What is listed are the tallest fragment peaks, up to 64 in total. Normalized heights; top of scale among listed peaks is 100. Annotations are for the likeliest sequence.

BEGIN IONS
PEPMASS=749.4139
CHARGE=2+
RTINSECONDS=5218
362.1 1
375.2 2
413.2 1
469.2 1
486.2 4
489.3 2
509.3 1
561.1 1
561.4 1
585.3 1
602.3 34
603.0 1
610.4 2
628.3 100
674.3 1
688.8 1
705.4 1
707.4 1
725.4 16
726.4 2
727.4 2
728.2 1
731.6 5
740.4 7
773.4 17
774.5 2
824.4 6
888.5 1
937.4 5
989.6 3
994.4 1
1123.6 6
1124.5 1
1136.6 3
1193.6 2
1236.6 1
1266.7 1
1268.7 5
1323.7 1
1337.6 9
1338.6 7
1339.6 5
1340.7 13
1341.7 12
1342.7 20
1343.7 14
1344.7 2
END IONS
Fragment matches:
773.4: y7
989.6: y9 +TD
1136.6: y10 +F
725.4: b4
824.4: b5 +V
937.4: b6 +I
1123.6: b8 +GE
1236.6: b9 +L
1323.7: b10 +S
740.4: precursor-H2O²⁺
726.4: b4 13C
774.5: y7 13C
1124.5: b8 13C
Best match: (+304.21)-GFTDVIGELSR, probability 0.99
Calculated mass: 1496.8159 Da
Precursor mass error: -1.8 ppm
Matched intensity: 21%
Bond coverage: 8 of 10
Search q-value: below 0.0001
Precursor neutral mass: 1496.813 Da

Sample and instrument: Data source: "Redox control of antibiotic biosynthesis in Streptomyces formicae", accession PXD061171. Sample species: Streptomyces formicae. Conditions of this sample: material: whole-cell biomass; medium: SFM agar; time: 5 days growth. The digesting enzyme was trypsin. These are CID spectra acquired on Orbitrap Eclipse. Expect fragment mass errors of up to 0.5 m/z.